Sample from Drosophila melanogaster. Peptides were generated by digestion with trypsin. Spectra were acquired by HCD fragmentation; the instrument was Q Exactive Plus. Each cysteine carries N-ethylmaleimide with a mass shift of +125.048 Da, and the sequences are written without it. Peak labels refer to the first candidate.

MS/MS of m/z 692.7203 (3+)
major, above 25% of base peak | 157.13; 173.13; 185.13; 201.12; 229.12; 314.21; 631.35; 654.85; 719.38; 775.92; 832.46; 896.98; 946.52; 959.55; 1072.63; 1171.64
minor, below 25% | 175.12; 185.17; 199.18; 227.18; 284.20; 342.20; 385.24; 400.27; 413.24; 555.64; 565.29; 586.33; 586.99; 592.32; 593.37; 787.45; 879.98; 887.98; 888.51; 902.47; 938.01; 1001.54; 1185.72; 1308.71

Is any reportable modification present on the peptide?
No, none.

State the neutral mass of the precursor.
Computed: 2075.139 Da. Method: (m/z − 1.00728) × 3.

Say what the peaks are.
y16²⁺ (946.52), y15²⁺ (896.98), b2 (185.13), y13²⁺ (775.92), a2 (157.13), y14²⁺ (832.46), VE-CO internal (201.12), y11²⁺ (654.85), y16³⁺ (631.35), VE internal (229.12), y12²⁺ (719.38), y10 (1171.64), y1 (175.12), b4 (413.24), y15-H2O²⁺ (887.98), y7 (902.47), b3 (284.20), y6 (787.45), II-CO internal (199.18), y8 (1001.54), y10²⁺ (586.33), LVE internal (342.20), II internal (227.18), y11 (1308.71), y16-NH3²⁺ (938.01), a4 (385.24)

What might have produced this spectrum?
* ALVEIIEHGLVDEQQKVR (near certain, 99%)